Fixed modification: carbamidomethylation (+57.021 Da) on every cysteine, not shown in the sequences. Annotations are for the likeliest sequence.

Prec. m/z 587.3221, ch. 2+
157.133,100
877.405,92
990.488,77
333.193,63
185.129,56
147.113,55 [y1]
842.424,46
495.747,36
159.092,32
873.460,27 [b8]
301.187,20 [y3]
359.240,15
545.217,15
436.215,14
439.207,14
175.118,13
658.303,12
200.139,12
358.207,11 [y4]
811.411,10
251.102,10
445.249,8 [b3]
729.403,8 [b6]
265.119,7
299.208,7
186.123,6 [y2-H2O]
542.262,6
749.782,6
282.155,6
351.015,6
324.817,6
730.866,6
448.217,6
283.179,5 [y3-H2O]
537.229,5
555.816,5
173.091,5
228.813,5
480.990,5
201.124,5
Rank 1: [Delta:H(2)C(2)]-RYVNVASGPGK - 0.65; else other - 0.35

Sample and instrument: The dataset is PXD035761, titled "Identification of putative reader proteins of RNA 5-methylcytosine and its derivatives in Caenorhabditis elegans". Origin (species): Caenorhabditis elegans. Recorded for this sample: material: whole worm lysate, RNA bait pulldown; time: gravid adult; medium: NGM plates with E. coli HB101. The digestion used trypsin. Measured on Q Exactive. The software merged each recognised isotope cluster into one peak at charge 1.